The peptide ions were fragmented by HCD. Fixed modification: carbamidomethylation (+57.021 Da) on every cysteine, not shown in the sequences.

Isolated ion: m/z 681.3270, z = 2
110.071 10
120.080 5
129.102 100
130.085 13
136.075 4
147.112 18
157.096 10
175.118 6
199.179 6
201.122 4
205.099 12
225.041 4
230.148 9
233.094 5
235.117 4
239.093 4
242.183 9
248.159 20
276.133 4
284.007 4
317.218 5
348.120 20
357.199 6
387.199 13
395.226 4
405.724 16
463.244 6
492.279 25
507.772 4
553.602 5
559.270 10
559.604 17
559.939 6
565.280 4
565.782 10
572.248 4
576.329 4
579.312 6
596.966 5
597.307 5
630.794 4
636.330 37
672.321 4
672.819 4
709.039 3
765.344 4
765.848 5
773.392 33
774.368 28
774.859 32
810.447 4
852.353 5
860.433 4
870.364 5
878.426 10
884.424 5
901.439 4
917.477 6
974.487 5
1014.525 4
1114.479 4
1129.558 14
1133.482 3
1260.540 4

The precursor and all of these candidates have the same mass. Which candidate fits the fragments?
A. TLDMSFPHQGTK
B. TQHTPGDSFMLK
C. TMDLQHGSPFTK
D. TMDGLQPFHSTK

It is C, TMDLQHGSPFTK.

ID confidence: 99%
Explained peaks:
mz,ion
147.112,y1
248.159,y2
395.226,y3
492.279,y4
579.312,y5
636.330,y6
773.392,y7
387.199,y7++
901.439,y8
1014.525,y9
507.772,y9++
1129.558,y10
565.280,y10++
630.794,y11++
233.094,b2
348.120,b3
870.364,b8
1114.479,b10
129.102,y1-H2O
130.085,y1-NH3
230.148,y2-H2O
884.424,y8-NH3
765.344,b7-H2O
852.353,b8-H2O
205.099,a2
672.321,p-H2O++
672.819,p-NH3++
110.071,imm(H)
120.080,imm(F)